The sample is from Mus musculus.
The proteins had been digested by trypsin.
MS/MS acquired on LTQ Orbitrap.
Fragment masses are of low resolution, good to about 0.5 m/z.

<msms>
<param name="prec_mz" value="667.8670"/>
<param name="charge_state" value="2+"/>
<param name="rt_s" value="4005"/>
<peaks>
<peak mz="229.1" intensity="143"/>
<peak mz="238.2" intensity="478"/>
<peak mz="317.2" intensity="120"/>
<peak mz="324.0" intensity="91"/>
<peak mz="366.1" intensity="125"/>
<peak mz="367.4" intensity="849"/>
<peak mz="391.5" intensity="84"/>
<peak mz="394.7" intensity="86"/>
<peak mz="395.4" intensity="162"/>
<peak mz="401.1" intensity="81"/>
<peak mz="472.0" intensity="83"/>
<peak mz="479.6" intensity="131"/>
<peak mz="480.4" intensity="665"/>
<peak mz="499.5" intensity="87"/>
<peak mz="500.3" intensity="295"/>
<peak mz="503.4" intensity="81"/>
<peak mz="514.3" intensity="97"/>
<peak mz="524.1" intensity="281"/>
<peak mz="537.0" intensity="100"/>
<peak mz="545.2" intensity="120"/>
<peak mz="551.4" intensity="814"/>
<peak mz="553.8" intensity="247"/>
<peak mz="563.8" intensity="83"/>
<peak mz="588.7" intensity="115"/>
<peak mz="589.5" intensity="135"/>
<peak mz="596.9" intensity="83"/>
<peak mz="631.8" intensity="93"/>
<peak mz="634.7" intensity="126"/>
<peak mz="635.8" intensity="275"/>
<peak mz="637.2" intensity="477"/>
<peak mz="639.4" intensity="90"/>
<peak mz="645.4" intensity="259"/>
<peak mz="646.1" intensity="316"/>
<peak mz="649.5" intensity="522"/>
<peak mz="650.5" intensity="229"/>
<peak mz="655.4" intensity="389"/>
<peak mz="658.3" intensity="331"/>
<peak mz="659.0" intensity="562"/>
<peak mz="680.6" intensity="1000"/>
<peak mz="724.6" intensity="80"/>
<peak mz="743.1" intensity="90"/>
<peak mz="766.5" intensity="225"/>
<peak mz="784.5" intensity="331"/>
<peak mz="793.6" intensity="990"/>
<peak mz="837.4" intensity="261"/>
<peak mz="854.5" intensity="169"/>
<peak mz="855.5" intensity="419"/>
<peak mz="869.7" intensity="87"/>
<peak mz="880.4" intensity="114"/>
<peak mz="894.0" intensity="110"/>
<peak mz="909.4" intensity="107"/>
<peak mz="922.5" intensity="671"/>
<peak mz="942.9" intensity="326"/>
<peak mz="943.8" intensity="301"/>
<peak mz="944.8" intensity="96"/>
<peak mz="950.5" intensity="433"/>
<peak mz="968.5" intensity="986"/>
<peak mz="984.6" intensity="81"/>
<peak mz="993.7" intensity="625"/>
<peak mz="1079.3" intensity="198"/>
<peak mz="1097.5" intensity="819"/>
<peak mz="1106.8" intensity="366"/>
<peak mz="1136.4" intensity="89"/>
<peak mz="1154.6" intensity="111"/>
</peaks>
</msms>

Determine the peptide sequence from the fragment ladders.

Precursor: m/z 667.8670; charge: 2+; neutral mass: 1333.719 Da.

y ions, from the C-terminus, starting at water plus a proton (19.018):
y(n) 238.2: +219.2 = residues left unassigned
y(n) 367.4: +129.2 = E
y(n) 480.4: +113.0 = L/I
y(n) 551.4: +71.0 = A
y(n) 680.6: +129.2 = E
y(n) 793.6: +113.0 = L/I
y(n) 922.5: +128.9 = E
y(n) 993.7: +71.2 = A
y(n) 1106.8: +113.1 = L/I
Final y -> MH+: 227.9 = a gap that fits D + L/I, or E + V, or M + P, or N + N (order open)

Stepping through the b ions from the N-terminus, beginning from a proton (1.007):
b2 229.1: +228.1 = a gap that fits D + L/I, or E + V, or M + P, or N + N (order open)
b(n) 655.4: +426.3 = residues left unassigned
b(n) 784.5: +129.1 = E
b(n) 855.5: +71.0 = A
b(n) 968.5: +113.0 = L/I
b(n) 1097.5: +129.0 = E
b(n) 1154.6: +57.1 = G
Delta (MH+ - H2O - last b): 162.1 = residues left unassigned

From these steps alone: <228.1>LAELEALEG<162.1>. Each L may be isoleucine.

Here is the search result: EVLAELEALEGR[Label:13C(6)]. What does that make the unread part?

228.1: EV, 228.111 by calculation
162.1: R[Label:13C(6)], 162.121 by calculation
The peptide's calculated mass is 1333.718 Da.

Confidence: high, 99%
Peaks accounted for: y2 238.2, y3 367.4, y4 480.4, y5 551.4, y6 680.6, y7 793.6, y8 922.5, y9 993.7, y10 1106.8, y10++ 553.8, b2 229.1, b6 655.4, b7 784.5, b8 855.5, b9 968.5, b10 1097.5, b11 1154.6, b4-H2O 395.4, b7-H2O 766.5, b8-H2O 837.4, a5 514.3, precursor-H2O++ 659.0